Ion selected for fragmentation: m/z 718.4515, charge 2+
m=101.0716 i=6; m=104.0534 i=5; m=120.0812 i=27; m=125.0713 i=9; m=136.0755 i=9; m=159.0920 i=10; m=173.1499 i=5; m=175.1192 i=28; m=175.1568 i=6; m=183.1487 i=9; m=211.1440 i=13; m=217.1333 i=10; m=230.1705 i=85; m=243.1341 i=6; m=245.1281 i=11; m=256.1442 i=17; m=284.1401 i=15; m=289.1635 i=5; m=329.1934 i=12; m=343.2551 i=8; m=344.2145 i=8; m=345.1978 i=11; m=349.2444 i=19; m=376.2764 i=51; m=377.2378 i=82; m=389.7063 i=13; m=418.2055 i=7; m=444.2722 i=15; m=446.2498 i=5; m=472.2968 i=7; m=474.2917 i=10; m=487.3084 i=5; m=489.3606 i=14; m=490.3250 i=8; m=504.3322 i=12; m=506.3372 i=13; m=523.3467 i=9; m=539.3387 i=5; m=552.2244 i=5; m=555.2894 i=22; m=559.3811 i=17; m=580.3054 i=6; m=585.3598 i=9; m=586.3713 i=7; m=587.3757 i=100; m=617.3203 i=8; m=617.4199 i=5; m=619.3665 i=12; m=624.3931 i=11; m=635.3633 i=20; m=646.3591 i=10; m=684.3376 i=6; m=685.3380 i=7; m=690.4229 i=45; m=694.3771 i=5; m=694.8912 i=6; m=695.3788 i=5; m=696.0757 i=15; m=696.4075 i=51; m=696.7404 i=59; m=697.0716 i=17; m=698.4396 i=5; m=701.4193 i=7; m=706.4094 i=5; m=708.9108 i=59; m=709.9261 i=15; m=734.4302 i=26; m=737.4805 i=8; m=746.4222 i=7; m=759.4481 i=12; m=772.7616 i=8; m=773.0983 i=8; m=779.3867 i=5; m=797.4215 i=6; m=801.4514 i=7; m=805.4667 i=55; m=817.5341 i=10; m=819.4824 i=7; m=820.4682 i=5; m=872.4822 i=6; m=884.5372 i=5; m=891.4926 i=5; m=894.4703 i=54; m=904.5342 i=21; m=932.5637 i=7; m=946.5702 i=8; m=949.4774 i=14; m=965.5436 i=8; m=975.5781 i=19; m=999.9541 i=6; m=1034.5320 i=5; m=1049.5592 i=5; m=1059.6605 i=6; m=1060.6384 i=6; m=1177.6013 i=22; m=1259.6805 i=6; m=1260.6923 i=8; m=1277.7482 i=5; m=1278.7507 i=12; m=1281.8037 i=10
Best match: [TMT6plex]-FLESLLQK[TMT6plex] (0.99)
Chemical formula: C62[13C]8H116N12[15N]2O17 | Calculated mass: 1434.8852 Da | Mass error: +2.3 ppm | Share of listed intensity explained: 25% | Precursor neutral mass: 1434.888 Da | Residues whose order the peaks leave open: none
Matched peaks:
m/z 230.17: tag ion
m/z 377.24: b1
m/z 376.28: y1
m/z 120.08: imm. F
m/z 349.24: a1
m/z 709.93: precursor-NH3^2
m/z 619.37: b3
m/z 504.33: y2
m/z 817.53: y5
m/z 490.33: b2
m/z 946.57: y6
m/z 819.48: b5
m/z 932.56: b6
m/z 101.07: imm. Q
m/z 1059.66: y7
m/z 1060.64: b7
m/z 706.41: b4
m/z 487.31: y2-NH3
m/z 617.42: y3

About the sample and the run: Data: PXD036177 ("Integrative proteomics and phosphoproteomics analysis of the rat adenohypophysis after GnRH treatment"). Species of origin: Rattus norvegicus. Sample conditions: material: adenohypophysis; multiplexed conditions: negative control and GnRH (gonadorelin) treated. Proteolysis: trypsin. Fragmentation by HCD; spectra measured on Q Exactive HF.